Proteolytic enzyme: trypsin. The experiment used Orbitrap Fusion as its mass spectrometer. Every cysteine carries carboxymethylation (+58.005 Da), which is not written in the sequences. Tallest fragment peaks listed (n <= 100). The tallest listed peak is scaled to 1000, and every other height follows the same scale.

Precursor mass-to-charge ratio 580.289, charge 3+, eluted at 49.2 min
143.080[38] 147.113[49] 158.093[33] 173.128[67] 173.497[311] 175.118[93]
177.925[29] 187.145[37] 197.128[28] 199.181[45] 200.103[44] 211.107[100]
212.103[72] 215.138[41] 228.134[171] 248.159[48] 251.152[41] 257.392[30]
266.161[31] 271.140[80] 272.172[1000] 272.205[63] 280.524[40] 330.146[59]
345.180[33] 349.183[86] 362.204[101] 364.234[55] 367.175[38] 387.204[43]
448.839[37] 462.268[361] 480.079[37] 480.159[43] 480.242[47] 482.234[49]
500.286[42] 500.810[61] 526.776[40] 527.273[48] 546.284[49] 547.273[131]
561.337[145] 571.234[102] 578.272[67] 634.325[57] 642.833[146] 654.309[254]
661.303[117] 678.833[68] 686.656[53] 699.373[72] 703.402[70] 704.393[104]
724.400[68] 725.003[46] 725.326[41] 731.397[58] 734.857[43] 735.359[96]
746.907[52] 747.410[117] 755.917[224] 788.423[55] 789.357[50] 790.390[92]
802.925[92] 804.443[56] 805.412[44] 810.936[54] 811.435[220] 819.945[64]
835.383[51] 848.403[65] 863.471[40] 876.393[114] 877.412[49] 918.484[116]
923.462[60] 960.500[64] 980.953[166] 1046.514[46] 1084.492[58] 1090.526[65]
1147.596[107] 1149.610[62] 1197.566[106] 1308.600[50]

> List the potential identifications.
AAQIGAHTLSGACLDPR (very strong, 99%)

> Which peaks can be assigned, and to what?
b2 = 143.080, y1-NH3 = 158.093, y1 = 175.118, b3 = 271.140, y2 = 272.172, int GAHT = 367.175, y3 = 387.204, y4 = 500.286, y5 = 661.303, y14^2 = 734.857, y7 = 789.357, y15-NH3^2 = 790.390, b9 = 863.471, y8 = 876.393, y10 = 1090.526

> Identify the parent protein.
Electron transfer flavoprotein-ubiquinone oxidoreductase (A0A8D0UE57), residues 104 to 120 (not unique: other genes encoding it, 1).

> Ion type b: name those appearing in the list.
b2, b3 and b9.

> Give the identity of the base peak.
The peak at m/z 272.172 belongs to y2, i.e. the last 2 residues (PR), charge 1+.